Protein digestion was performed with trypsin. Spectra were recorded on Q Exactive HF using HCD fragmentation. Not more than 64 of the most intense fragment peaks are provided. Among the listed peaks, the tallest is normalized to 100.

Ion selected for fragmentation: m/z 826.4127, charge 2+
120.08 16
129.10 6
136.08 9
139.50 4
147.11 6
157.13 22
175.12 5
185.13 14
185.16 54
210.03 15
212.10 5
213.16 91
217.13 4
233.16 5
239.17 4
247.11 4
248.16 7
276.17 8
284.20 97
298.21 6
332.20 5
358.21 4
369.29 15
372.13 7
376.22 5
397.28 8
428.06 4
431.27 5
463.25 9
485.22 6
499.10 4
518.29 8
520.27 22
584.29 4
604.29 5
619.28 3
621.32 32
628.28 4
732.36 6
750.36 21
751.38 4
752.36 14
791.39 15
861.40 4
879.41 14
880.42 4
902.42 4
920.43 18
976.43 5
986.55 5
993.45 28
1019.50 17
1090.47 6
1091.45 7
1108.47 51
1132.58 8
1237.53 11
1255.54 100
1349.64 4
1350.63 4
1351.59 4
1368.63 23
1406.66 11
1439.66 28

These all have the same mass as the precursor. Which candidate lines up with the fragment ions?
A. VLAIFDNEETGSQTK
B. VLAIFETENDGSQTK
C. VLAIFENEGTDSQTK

VLAIFDNEETGSQTK, labeled A.

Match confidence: 0.99
Annotation:
  147.11 y1
  248.16 y2
  376.22 y3
  463.25 y4
  520.27 y5
  621.32 y6
  750.36 y7
  879.41 y8
  993.45 y9
  1108.47 y10
  1255.54 y11
  628.28 y11++
  1368.63 y12
  1439.66 y13
  213.16 b2
  284.20 b3
  397.28 b4
  129.10 y1-H2O
  358.21 y3-H2O
  604.29 y6-NH3
  732.36 y7-H2O
  861.40 y8-H2O
  976.43 y9-NH3
  1090.47 y10-H2O
  1091.45 y10-NH3
  1237.53 y11-H2O
  1350.63 y12-H2O
  1351.59 y12-NH3
  185.16 a2
  369.29 a4
  157.13 LA-CO internal
  185.13 LA internal
  298.21 LAI internal
  332.20 AIF internal
  120.08 Imm-F